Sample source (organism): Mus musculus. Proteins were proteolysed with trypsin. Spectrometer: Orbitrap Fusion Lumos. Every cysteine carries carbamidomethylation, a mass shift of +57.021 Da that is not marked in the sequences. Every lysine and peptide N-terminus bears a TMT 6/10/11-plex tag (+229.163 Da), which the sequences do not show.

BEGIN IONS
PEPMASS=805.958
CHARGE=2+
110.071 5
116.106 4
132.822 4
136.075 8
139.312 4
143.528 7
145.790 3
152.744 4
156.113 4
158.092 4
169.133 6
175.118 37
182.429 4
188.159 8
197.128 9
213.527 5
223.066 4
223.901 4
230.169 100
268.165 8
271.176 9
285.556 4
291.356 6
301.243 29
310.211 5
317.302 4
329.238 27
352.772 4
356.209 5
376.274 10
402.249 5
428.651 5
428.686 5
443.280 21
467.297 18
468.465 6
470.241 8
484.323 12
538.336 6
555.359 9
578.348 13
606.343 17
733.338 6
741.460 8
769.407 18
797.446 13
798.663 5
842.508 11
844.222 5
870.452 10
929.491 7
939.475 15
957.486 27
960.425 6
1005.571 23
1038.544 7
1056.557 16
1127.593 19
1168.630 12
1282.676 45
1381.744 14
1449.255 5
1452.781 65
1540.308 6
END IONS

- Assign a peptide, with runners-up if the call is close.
  VNYYTSVAPVLR
Confidence: 0.99

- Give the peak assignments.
  136.075: immonium Y
158.092: y(1)-NH3
169.133: PV-CO internal
175.118: y(1)
197.128: PV internal
230.169: tag ion
268.165: VAP internal
271.176: y(2)-NH3
301.243: a(1)
310.211: PVL internal
329.238: b(1)
443.280: b(2)
467.297: y(4)-NH3
484.323: y(4)
538.336: y(5)-NH3
555.359: y(5)
578.348: a(3)
606.343: b(3)
741.460: y(7)
769.407: b(4)
797.446: parent-NH3^2+
842.508: y(8)
870.452: b(5)
929.491: a(6)
939.475: b(6)-H2O
957.486: b(6)
1005.571: y(9)
1038.544: b(7)-H2O
1056.557: b(7)
1127.593: b(8)
1168.630: y(10)
1282.676: y(11)

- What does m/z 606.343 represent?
  Peak m/z 606.343 -> b(3): the first 3 residues (VNY), charge 1+.

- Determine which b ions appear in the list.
  b1, b2, b3, b4, b5, b6, b7 and b8.